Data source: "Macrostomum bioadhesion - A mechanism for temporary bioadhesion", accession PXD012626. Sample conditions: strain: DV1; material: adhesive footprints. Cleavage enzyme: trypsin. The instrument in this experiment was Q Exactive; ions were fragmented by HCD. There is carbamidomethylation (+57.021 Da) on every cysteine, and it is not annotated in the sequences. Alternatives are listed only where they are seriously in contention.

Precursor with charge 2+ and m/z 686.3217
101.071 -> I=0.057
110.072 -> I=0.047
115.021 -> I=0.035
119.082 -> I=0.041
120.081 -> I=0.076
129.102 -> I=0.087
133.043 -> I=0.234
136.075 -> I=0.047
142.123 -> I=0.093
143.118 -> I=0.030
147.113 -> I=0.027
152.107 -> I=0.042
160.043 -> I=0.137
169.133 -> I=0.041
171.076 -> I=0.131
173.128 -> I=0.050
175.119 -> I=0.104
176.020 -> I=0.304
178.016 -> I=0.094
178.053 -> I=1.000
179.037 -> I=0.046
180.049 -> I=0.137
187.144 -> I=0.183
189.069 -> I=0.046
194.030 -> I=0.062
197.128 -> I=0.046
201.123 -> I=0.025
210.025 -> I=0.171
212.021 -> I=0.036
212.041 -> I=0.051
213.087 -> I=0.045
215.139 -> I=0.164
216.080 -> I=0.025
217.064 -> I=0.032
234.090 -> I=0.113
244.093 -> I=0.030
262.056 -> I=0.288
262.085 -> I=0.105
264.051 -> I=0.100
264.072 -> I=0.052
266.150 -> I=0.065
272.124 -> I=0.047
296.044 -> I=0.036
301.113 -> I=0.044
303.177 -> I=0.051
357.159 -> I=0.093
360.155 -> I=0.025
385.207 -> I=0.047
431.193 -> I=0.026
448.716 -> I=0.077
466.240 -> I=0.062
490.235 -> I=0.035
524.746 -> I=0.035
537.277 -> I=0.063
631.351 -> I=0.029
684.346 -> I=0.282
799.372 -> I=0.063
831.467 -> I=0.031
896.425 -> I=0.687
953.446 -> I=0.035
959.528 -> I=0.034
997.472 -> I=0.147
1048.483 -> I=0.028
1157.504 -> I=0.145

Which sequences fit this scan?
1) LTCTPDFAYGAR, secure, 99%

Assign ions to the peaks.
120.08: immonium F, 133.04: immonium C(cam), 136.08: immonium Y, 175.12: y1, 187.14: a2, 197.13: b2-H2O, 215.14: b2, 303.18: y3, 357.16: b3-H2O, 360.16: PDF internal, 431.19: PDFA internal, 448.72: y8²⁺, 466.24: y4, 490.24: y9-H2O²⁺, 537.28: y5, 684.35: y6, 799.37: y7, 896.43: y8, 997.47: y9, 1157.50: y10